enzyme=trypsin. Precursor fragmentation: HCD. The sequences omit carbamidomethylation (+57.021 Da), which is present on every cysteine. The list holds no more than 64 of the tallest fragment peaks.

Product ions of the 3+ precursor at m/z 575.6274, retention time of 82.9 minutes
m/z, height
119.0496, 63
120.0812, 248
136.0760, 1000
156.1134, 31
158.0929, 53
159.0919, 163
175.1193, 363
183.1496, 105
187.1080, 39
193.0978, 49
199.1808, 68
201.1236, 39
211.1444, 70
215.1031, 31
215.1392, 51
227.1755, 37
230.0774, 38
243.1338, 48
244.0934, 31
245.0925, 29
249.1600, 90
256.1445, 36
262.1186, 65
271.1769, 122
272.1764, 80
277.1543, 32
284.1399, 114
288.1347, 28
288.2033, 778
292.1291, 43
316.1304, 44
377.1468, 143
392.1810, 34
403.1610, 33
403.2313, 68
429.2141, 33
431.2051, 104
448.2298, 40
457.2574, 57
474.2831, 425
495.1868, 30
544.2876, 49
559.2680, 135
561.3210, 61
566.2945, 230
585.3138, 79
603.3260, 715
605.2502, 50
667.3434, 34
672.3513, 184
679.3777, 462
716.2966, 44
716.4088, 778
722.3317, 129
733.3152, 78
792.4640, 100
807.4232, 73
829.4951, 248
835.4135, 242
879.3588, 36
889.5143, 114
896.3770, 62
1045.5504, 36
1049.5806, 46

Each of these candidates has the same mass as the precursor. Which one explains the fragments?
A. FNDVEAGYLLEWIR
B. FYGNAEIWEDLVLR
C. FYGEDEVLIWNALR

Answer: A
b and y ions that find a matching peak: 11 for A, 2 for B and 2 for C.

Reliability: confident
Peak identities: Imm-F at 120.0812; Imm-Y at 136.0760; y1-NH3 at 158.0929; Imm-W at 159.0919; y1 at 175.1193; int(DV-CO) at 187.1080; int(LL-CO) at 199.1808; int(DV) at 215.1031; int(LE-CO) at 215.1392; int(LL) at 227.1755; int(ND) at 230.0774; int(LE) at 243.1338; b2-NH3 at 245.0925; int(YL-CO) at 249.1600; b2 at 262.1186; y2-NH3 at 271.1769; int(YL) at 277.1543; int(EW-CO) at 288.1347; y2 at 288.2033; int(AGY) at 292.1291; int(EW) at 316.1304; b3 at 377.1468; int(LEW) at 429.2141; y3-NH3 at 457.2574; y3 at 474.2831; y4-H2O at 585.3138; y4 at 603.3260; b7-NH3 at 716.2966; y5 at 716.4088; b7 at 733.3152; y6 at 829.4951; b8-NH3 at 879.3588; b8 at 896.3770; y8 at 1049.5806